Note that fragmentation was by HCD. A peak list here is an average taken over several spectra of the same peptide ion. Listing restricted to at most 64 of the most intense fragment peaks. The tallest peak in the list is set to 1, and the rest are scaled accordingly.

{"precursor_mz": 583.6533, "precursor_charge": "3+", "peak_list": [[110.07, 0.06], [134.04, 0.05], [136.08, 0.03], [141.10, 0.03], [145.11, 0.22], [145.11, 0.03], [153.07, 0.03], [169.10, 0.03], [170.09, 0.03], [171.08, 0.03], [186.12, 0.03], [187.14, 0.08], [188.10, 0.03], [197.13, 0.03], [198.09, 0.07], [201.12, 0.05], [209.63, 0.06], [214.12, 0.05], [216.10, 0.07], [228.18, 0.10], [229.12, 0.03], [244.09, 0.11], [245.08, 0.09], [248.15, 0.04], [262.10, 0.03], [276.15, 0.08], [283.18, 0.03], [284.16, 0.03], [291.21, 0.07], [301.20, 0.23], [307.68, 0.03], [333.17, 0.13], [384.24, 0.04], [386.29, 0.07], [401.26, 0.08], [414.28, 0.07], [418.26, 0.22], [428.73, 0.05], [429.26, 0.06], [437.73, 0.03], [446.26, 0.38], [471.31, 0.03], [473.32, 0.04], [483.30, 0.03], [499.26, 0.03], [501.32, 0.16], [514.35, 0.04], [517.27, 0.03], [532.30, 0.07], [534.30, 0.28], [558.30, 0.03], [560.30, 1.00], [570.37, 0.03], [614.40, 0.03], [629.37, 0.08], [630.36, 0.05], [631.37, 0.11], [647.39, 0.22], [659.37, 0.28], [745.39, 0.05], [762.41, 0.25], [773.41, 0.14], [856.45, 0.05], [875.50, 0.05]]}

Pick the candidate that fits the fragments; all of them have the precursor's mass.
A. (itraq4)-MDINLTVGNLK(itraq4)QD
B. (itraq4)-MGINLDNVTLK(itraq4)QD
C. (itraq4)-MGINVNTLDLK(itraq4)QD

C fits best. In terms of matched b and y ions, the counts are 5 for A, 8 for B and 12 for C.

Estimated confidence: 0.99
Annotation:
134.04: y1
145.11: tag ion
186.12: internal NV-CO
188.10: internal NT-CO
198.09: internal NT-H2O
201.12: internal LD-CO
214.12: internal NV
216.10: internal NT
229.12: internal LD
244.09: y2-H2O
245.08: y2-NH3
248.15: a1
262.10: y2
276.15: b1
333.17: b2
386.29: internal LK(itraq4)
401.26: internal K(itraq4)Q
418.26: a3
446.26: b3
501.32: internal DLK(itraq4)
514.35: internal LK(itraq4)Q
517.27: y3-NH3
532.30: a4
534.30: y3
560.30: b4
614.40: internal LDLK(itraq4)
629.37: y4-H2O
630.36: y4-NH3
631.37: a5
647.39: y4
659.37: b5
745.39: y5-NH3
762.41: y5
773.41: b6
856.45: b7-H2O
875.50: y6